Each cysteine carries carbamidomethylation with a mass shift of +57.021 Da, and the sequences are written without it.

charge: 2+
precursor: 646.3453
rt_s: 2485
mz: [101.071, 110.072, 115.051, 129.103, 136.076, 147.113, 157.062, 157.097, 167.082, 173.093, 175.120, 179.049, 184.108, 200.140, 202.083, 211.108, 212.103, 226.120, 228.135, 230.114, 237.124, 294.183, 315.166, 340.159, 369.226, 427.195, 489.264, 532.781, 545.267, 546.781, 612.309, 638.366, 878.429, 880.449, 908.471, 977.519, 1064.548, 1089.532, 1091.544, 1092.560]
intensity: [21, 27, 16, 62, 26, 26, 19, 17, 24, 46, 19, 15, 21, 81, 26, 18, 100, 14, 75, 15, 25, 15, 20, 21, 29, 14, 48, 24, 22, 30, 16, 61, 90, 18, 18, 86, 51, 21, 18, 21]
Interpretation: NISPGGQPTAPPR (confident)
Elemental formula: C55H90N18O18
Monoisotopic mass: 1290.6680 Da
Precursor error: +6.2 ppm
Intensity explained: 54%
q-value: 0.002
Taxon: Nematostella vectensis
Measured neutral mass: 1290.676 Da
Fragment ions: y(1) (175.12); y(3) (369.23); y(6) (638.37); y(10) (977.52); y(10)^2 (489.26); y(11) (1064.55); y(11)^2 (532.78); b(2) (228.14); b(3) (315.17); b(2)-17 (211.11); a(2) (200.14); GG internal (115.05); TA internal (173.09); PGG internal (212.10); QP internal (226.12); immonium Q (101.07)

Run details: Biological source: Nematostella vectensis. Sample details: material: whole polyps (3 females pooled); strain: North Carolina population; treatment: control (20 °C, normal conditions). Digestion was done with trypsin. The peptide ions were fragmented by HCD; the mass spectrometer was Q Exactive.